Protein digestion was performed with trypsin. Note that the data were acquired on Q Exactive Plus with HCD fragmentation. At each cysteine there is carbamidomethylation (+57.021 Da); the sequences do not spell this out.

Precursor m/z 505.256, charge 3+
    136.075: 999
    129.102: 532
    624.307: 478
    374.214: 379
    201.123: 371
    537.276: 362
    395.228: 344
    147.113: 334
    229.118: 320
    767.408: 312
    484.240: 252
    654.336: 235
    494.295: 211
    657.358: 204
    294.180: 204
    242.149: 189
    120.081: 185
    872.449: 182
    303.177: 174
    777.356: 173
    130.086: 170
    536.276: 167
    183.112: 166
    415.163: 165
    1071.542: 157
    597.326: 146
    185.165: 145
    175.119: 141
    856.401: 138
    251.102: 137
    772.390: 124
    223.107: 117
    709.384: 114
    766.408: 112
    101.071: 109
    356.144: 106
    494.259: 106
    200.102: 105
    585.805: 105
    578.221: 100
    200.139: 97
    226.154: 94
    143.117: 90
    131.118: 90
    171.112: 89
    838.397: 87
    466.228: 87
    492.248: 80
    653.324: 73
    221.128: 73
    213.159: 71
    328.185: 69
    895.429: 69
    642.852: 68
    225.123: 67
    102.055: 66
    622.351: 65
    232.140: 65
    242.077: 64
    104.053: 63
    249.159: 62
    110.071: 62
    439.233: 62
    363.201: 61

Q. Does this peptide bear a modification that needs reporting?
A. The answer is no.

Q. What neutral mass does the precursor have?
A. M = (m/z − 1.00728) × 3 = 1512.746 Da.

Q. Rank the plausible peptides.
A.
1. AKYPAMDISYAAGR (0.99)

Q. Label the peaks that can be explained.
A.
- imm M, 104.053
- imm Y, 136.075
- y1, 175.119
- b2-NH3, 183.112
- int. AAG, 200.102
- b2, 200.139
- y2, 232.140
- y3, 303.177
- b3, 363.201
- y4, 374.214
- int. PAMD, 415.163
- y5, 537.276
- y6, 624.307
- b7, 777.356
Another precursor seems to contribute: KPEELGSDYVTFK/3 at m/z 504.92, with y1 147.113, b2 226.154, y2 294.180, y3 395.228, b4 484.240, y4 494.295, b5 597.326, y5 657.358, y6 772.390, b8 856.401